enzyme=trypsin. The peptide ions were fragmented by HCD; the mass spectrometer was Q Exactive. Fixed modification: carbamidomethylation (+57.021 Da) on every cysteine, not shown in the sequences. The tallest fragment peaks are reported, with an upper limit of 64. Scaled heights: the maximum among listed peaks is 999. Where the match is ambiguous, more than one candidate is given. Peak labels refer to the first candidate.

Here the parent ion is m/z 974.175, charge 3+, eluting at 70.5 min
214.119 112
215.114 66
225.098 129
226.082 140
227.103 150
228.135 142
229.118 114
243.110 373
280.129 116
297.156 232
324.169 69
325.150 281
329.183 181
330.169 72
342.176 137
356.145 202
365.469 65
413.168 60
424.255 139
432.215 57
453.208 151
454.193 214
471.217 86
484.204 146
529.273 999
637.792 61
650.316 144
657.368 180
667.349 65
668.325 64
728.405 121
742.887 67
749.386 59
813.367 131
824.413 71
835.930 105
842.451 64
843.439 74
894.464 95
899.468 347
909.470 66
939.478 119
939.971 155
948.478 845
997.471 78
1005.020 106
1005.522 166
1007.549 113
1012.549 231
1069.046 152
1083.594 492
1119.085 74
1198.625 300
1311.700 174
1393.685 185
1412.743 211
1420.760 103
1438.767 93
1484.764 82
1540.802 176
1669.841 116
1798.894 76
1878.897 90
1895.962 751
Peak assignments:
int. NV 214.119
a2 215.114
b2-H2O 225.098
b2-NH3 226.082
int. PE 227.103
int. VGA 228.135
int. VE 229.118
b2 243.110
b3-H2O 324.169
b3-NH3 325.150
y6^2 329.183
b3 342.176
int. PEE 356.145
int. PEEG 413.168
y4 432.215
b4-H2O 453.208
b4-NH3 454.193
b4 471.217
int. PEEGA 484.204
y5 529.273
y6 657.368
b6-H2O 667.349
b6-NH3 668.325
y7 728.405
b8-NH3 824.413
y8 842.451
b9-H2O 894.464
y9 899.468
y19-H2O^2 939.478
y19-NH3^2 939.971
y19^2 948.478
y20^2 1005.020
y20^2 13C 1005.522
b10-H2O 1007.549
y10 1012.549
y22^2 1069.046
y11 1083.594
y12 1198.625
y13 1311.700
y14 1412.743
y16 1540.802
y17 1669.841
y18 1798.894
y19-NH3 1878.897
y19 1895.962
ID: QNVELTVGAIPEEGATLDALGNAKPGAER [99%]
Elemental formula: C124H206N36O45; Monoisotopic mass: 2919.4938 Da; Share of listed intensity explained: 82%; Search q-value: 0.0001; Precursor neutral mass: 2919.503 Da; Order not fixed by the main ion series: Q1-N2, L5-V7, G8-A9, G14-A15, G26-R29